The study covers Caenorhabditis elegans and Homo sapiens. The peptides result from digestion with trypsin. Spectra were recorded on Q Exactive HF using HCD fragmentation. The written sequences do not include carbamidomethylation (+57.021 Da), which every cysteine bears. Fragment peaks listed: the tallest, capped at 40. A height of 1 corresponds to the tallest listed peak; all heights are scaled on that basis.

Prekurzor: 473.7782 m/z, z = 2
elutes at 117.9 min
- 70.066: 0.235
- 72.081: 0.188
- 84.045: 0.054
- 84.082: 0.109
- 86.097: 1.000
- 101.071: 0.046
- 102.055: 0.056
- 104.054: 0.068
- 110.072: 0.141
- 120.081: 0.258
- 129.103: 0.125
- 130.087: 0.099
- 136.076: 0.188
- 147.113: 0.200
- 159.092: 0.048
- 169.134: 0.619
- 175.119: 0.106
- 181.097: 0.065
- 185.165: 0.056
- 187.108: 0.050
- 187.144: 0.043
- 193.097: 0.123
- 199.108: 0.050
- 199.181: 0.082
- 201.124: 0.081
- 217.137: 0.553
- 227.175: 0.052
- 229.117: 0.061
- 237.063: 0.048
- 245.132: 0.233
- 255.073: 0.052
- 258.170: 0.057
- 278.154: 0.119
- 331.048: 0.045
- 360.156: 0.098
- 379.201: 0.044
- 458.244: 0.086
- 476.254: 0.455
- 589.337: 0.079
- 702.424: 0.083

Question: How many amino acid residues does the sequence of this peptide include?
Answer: Its length is 8 residues.

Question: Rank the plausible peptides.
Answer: LMIIPTMK
Confidence in the match: 99%

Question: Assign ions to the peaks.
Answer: 70.066 immonium P, 84.082 immonium K-NH3, 86.097 immonium L/I, 104.054 immonium M, 129.103 y_1-H2O, 130.087 y_1-NH3, 147.113 y_1, 181.097 internal PT-H2O, 199.108 internal PT, 199.181 internal II-CO, 217.137 a_2, 227.175 internal II, 245.132 b_2, 278.154 y_2, 379.201 y_3, 458.244 y_4-H2O, 476.254 y_4, 589.337 y_5, 702.424 y_6

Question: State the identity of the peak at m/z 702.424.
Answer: m/z 702.424 = y_6; the last 6 residues (IIPTMK), charge 1+.

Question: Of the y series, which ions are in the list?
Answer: y1, y2, y3, y4, y5 and y6.

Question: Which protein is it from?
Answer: RuvB-like 1 (ruvb-1, O17607, Caenorhabditis elegans), residues 376 to 383.

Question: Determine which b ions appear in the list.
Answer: b2.